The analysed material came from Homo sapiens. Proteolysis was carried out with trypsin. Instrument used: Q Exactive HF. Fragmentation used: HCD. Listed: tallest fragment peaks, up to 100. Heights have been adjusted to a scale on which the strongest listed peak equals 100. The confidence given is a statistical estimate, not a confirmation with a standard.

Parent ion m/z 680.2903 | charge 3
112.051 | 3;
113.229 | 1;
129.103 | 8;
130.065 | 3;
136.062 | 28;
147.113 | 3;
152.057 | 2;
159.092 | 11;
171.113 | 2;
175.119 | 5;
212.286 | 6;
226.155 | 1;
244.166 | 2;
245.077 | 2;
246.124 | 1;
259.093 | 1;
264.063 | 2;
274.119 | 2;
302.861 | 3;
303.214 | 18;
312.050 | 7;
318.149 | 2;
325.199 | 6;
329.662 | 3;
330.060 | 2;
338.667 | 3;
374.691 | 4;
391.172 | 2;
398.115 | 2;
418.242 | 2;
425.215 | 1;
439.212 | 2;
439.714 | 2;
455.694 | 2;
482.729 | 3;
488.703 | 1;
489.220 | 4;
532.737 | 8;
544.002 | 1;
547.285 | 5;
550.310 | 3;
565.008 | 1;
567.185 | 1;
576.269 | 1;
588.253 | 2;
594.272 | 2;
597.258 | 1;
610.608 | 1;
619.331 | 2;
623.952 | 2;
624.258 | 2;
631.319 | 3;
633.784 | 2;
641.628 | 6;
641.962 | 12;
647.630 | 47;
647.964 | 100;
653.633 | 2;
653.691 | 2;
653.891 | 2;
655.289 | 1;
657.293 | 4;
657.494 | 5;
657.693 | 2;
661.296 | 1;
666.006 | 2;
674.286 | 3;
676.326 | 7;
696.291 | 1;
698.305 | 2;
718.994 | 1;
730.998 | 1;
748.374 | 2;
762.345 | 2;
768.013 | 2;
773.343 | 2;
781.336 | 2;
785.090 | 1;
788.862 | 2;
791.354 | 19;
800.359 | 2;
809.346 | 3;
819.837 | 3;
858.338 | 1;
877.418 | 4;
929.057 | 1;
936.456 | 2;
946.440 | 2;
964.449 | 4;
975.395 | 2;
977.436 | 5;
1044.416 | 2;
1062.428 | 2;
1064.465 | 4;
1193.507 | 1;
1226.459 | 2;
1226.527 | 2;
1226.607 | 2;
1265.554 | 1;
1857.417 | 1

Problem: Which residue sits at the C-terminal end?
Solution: It is arginine (R).

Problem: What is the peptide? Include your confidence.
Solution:
  APRPQS[Phospho]EESWDEEDKR	99%

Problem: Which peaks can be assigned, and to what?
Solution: 159.092 -> imm. W; 175.119 -> y1; 245.077 -> int(DE); 246.124 -> int(SW-CO); 259.093 -> int(EE); 274.119 -> int(SW); 303.214 -> y2; 325.199 -> b3; 329.662 -> y5-H2O^2; 338.667 -> y5^2; 374.691 -> b7-H3PO4^2; 418.242 -> y3; 439.212 -> b8-H3PO4^2; 482.729 -> b9-H3PO4^2; 489.220 -> y7^2; 532.737 -> y8^2; 547.285 -> y4; 550.310 -> b5; 588.253 -> y9-H2O^2; 597.258 -> y9^2; 619.331 -> b6-H3PO4; 624.258 -> y14^3; 647.630 -> precursor-H3PO4^3; 647.964 -> precursor-H3PO4^3 isotope; 674.286 -> precursor-H2O^3; 676.326 -> y5; 696.291 -> y11-H3PO4^2; 748.374 -> b7-H3PO4; 773.343 -> y6-H2O; 791.354 -> y6; 819.837 -> b14-H3PO4^2; 877.418 -> b8-H3PO4; 964.449 -> b9-H3PO4; 975.395 -> b8; 977.436 -> y7; 1044.416 -> b9-H2O; 1062.428 -> b9; 1064.465 -> y8; 1193.507 -> y9; 1265.554 -> b11-H3PO4